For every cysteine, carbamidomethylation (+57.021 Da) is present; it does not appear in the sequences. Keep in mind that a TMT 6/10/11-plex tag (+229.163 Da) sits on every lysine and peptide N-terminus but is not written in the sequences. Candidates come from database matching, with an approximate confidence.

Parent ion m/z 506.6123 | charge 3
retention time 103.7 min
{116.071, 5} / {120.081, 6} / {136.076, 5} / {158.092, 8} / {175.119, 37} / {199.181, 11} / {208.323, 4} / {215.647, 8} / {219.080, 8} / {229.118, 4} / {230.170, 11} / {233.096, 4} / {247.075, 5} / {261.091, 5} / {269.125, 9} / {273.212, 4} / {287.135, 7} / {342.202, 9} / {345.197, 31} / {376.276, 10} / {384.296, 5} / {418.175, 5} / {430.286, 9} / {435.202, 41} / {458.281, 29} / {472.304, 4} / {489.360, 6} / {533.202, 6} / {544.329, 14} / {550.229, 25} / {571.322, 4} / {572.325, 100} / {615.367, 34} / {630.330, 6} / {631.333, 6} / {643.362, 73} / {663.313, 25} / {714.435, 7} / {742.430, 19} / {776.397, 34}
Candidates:
1) DINAVLIDMER, probability 99%
Modifications: only the fixed ones
Monoisotopic mass: 1516.8122 Da
Explained intensity: 86%
Organism: Homo sapiens
Measured neutral mass: 1516.815 Da
Matched peaks: 175.119 [y1], 435.202 [y3], 550.229 [y4], 663.313 [y5], 776.397 [y6], 345.197 [b1], 458.281 [b2], 572.325 [b3], 643.362 [b4], 742.430 [b5], 158.092 [y1-NH3], 287.135 [y2-NH3], 418.175 [y3-NH3], 533.202 [y4-NH3], 430.286 [a2], 544.329 [a3], 615.367 [a4], 714.435 [a5], 219.080 [DM-CO internal], 229.118 [ID internal], 233.096 [ME-CO internal], 247.075 [DM internal], 261.091 [ME internal], 342.202 [LID internal], 230.170 [cleaved tag]

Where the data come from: Material from Homo sapiens was analysed. Human cells were infected with SARS-CoV-2 and their proteome and translatome were profiled at 2, 6, 10 and 24 hours after infection. Samples were multiplexed with TMT labelling, with a bridge channel of control sample, and the pooled multiplex was fractionated by high-pH reversed-phase chromatography. Proteolysis was carried out with trypsin. Instrument and fragmentation method: Q Exactive HF, HCD.